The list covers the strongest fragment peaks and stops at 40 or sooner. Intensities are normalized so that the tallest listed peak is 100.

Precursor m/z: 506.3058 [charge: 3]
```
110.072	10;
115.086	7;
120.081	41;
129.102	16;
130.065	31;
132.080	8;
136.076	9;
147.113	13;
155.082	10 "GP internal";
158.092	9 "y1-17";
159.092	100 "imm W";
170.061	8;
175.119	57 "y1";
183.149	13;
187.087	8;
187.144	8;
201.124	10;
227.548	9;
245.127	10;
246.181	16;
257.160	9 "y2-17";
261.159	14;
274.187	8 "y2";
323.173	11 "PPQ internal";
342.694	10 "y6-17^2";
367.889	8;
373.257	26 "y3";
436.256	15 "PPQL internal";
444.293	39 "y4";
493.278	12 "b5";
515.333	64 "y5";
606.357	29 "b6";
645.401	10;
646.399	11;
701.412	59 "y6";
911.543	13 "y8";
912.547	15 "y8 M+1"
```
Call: LGPPQLPLWAAVVR
Probability correct: 0.99
Elemental formula: C73H117N19O16 | Calculated monoisotopic mass: 1515.8926 Da | Mass error: +2.0 ppm | Matched intensity: 65% | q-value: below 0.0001 | Taxon: Myxococcus xanthus

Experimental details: The sample material stems from Myxococcus xanthus DK 1622. Sample details: strain: DK1622 derivative. Proteins were digested with trypsin. Measurements were performed with Q Exactive as the instrument.